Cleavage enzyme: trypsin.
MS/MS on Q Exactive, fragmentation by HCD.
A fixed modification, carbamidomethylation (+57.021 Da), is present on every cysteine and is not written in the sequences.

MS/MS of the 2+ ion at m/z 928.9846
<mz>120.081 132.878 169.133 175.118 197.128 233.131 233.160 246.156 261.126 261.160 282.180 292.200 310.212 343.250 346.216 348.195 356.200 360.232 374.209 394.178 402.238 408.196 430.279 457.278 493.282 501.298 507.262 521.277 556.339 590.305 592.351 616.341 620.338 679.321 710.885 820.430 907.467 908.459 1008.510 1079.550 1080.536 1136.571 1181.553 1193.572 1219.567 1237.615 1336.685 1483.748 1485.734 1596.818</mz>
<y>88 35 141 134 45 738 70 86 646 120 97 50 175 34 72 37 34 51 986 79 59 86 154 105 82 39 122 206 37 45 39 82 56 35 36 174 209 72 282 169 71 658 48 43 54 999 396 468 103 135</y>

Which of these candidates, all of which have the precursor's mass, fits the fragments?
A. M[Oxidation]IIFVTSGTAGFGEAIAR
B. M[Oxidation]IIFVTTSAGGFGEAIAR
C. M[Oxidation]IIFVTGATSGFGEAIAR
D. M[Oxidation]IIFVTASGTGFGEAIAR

Chosen: C (M[Oxidation]IIFVTGATSGFGEAIAR). Matched fragment ions of the b and y series: 14 for A, 14 for B, 17 for C and 14 for D.

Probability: 99%
Ions assigned: 120.081 Imm-F | 175.118 y1+ | 197.128 b2-CH4SO+ | 233.131 a2+ | 246.156 y2+ | 261.126 b2+ | 261.160 IF internal | 310.212 b3-CH4SO+ | 346.216 a3+ | 356.200 b3-H2O+ | 374.209 b3+ | 430.279 y4+ | 457.278 b4-CH4SO+ | 493.282 a4+ | 521.277 b4+ | 592.351 a5+ | 616.341 y6+ | 620.338 b5+ | 820.430 y8+ | 907.467 y9+ | 1008.510 y10+ | 1079.550 y11+ | 1136.571 y12+ | 1237.615 y13+ | 1336.685 y14+ | 1483.748 y15+ | 1596.818 y16+